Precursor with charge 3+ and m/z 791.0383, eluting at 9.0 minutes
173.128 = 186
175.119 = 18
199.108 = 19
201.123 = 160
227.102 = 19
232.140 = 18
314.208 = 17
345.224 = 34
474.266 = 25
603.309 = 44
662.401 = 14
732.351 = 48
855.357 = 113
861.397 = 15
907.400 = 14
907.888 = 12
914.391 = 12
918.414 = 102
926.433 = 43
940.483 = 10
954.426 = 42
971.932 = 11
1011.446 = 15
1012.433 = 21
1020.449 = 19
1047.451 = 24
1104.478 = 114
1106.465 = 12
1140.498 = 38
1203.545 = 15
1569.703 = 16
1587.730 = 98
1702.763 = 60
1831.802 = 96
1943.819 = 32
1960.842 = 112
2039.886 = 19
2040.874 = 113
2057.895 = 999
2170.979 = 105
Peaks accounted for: 175.119 [y1+], 232.140 [y2+], 345.224 [y3+], 474.266 [y4+], 603.309 [y5+], 732.351 [y6+], 861.397 [y7+], 918.414 [y8+], 1047.451 [y9+], 1104.478 [y10+], 1203.545 [y11+], 1587.730 [y14+], 1702.763 [y15+], 1831.802 [y16+], 1960.842 [y17+], 2057.895 [y18+], 2170.979 [y19+], 201.123 [b2+], 314.208 [b3+], 907.400 [y16-H2O++], 907.888 [y16-NH3++], 1943.819 [y17-NH3+], 2039.886 [y18-H2O+], 2040.874 [y18-NH3+], 1020.449 [y18-H2O++], 173.128 [a2+], 199.108 [int. PE-CO], 227.102 [int. PE]
Best candidate: SLLPEEDRNNVGEGEEEELGR (confidence 99%)
PTMs: none
Calculated mass: 2370.0935 Da
Bond coverage: 17 of 20
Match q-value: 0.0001

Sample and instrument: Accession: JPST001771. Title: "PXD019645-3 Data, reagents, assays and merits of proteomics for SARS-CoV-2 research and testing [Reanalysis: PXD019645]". Recorded for this sample: material: cells. The protease used was trypsin. Acquired on Orbitrap Fusion Lumos.